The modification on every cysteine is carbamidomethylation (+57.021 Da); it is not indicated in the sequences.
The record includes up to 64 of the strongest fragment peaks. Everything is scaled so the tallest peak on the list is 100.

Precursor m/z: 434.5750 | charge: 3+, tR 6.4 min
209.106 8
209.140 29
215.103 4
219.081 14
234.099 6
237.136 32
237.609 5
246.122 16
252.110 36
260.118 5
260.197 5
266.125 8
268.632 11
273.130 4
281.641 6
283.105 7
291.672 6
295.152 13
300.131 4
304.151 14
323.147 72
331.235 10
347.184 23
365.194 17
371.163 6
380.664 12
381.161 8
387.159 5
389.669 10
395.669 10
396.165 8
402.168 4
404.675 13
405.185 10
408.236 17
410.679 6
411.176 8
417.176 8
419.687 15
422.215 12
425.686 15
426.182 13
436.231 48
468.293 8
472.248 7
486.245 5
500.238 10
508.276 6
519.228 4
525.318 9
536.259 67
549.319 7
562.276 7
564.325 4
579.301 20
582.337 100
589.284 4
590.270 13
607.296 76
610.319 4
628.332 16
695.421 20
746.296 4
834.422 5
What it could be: {"HVQGNALGGHAIK": "99%"}
Mods: none
Calculated mass: 1300.7000 Da
Matched intensity: 65%
Bonds covered: 10 of 12
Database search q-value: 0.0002
Taxon: Galleria mellonella
Residues whose order the peaks leave open: H1-V2, I12-K13
Ions assigned:
209.106 8 HA internal
209.140 29 a2
215.103 4 unassigned
219.081 14 unassigned
234.099 6 unassigned
237.136 32 b2
237.609 5 unassigned
246.122 16 unassigned
252.110 36 GGH internal
260.118 5 b5-17^2
260.197 5 y2
266.125 8 GHA internal
268.632 11 b5^2
273.130 4 unassigned
281.641 6 unassigned
283.105 7 unassigned
291.672 6 y6^2
295.152 13 unassigned
300.131 4 QGN internal
304.151 14 b6^2
323.147 72 GGHA internal
331.235 10 y3
347.184 23 b3-18
365.194 17 b3
371.163 6 unassigned
380.664 12 unassigned
381.161 8 unassigned
387.159 5 unassigned
389.669 10 unassigned
395.669 10 unassigned
396.165 8 unassigned
402.168 4 unassigned
404.675 13 unassigned
405.185 10 b4-17
408.236 17 unassigned
410.679 6 unassigned
411.176 8 unassigned
417.176 8 unassigned
419.687 15 unassigned
422.215 12 b4
425.686 15 unassigned
426.182 13 unassigned
436.231 48 unassigned
468.293 8 y4
472.248 7 unassigned
486.245 5 b10^2
500.238 10 unassigned
508.276 6 unassigned
519.228 4 b5-17
525.318 9 y5
536.259 67 b5
549.319 7 unassigned
562.276 7 unassigned
564.325 4 unassigned
579.301 20 a6
582.337 100 y6
589.284 4 b6-18
590.270 13 b6-17
607.296 76 b6
610.319 4 unassigned
628.332 16 unassigned
695.421 20 y7
746.296 4 unassigned
834.422 5 b9

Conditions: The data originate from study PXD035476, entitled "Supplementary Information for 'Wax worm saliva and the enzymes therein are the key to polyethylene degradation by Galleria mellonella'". The sample is from Galleria mellonella. Sample details: material: saliva; time: larva; medium: beeswax. Cleaved with trypsin. Measurements were performed with Q Exactive HF as the instrument.